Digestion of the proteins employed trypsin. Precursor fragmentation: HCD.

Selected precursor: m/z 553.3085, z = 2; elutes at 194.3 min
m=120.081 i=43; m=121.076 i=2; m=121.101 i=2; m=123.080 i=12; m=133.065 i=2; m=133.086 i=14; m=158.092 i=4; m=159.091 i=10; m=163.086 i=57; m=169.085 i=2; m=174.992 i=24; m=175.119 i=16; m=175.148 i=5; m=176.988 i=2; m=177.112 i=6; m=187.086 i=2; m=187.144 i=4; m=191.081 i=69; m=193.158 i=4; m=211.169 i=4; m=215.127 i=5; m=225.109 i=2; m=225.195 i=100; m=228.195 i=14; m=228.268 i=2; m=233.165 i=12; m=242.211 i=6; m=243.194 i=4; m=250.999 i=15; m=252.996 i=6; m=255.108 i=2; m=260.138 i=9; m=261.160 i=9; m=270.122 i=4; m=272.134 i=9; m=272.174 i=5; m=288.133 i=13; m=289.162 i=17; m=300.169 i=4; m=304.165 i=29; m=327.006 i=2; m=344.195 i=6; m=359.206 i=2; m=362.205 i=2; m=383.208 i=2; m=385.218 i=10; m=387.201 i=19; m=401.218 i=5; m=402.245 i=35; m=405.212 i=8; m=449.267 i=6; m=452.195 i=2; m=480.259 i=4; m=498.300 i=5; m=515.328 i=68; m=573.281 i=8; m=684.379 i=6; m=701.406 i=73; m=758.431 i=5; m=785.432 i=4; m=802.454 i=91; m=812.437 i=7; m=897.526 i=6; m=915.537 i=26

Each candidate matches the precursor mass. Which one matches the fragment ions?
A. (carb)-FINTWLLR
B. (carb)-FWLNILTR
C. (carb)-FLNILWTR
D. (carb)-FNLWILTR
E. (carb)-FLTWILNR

E, peptide (carb)-FLTWILNR. Number of matched b and y ions: 5 for A, 3 for B, 5 for C, 3 for D and 10 for E.

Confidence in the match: 99%
Fragment annotation: 120.081 -> imm(F) | 158.092 -> y1-NH3+ | 159.091 -> imm(W) | 163.086 -> a1+ | 175.119 -> y1+ | 191.081 -> b1+ | 260.138 -> int TW-CO | 270.122 -> int TW-H2O | 272.134 -> y2-NH3+ | 272.174 -> int WI-CO | 288.133 -> int TW | 289.162 -> y2+ | 300.169 -> int WI | 304.165 -> b2+ | 383.208 -> int LTW-H2O | 385.218 -> y3-NH3+ | 387.201 -> b3-H2O+ | 401.218 -> int LTW | 402.245 -> y3+ | 405.212 -> b3+ | 449.267 -> y7-H2O++ | 498.300 -> y4-NH3+ | 515.328 -> y4+ | 573.281 -> b4-H2O+ | 684.379 -> y5-NH3+ | 701.406 -> y5+ | 785.432 -> y6-NH3+ | 802.454 -> y6+ | 897.526 -> y7-H2O+ | 915.537 -> y7+